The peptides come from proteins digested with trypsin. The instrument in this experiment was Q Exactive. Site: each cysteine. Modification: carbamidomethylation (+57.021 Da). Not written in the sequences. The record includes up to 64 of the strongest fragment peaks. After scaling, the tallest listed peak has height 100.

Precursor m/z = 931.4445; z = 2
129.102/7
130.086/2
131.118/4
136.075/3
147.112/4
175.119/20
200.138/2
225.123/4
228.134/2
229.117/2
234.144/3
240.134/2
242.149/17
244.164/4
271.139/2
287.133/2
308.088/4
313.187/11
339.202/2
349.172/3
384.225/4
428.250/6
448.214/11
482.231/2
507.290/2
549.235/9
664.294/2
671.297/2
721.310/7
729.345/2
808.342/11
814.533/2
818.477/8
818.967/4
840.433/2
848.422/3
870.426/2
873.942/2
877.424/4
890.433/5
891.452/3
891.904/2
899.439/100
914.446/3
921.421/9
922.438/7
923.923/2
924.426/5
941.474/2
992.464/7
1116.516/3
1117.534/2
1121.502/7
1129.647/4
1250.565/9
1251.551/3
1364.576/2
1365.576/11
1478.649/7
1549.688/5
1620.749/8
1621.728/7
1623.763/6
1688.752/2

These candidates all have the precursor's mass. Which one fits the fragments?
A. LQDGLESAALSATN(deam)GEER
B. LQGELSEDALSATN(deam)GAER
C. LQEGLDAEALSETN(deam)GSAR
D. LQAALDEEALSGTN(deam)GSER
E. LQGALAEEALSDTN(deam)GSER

(D)
Count the b and y ions that match: 3 for A, 3 for B, 3 for C, 18 for D and 5 for E.

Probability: 0.98
Assigned peaks:
  175.12 y1
  242.15 b2
  448.21 y4
  1365.58 y13
  313.19 b3
  808.34 y8
  1250.57 y12
  921.42 y9
  1620.75 y16
  1478.65 y14
  721.31 y7
  922.44 prec-H2O++
  1121.50 y11
  992.46 y10
  924.43 b9-NH3
  1549.69 y15
  384.23 b4
  225.12 b2-NH3
  229.12 int(LD)
  287.13 y2-NH3
  870.43 b8
  941.47 b9
  664.29 y6
  271.14 int(QAA)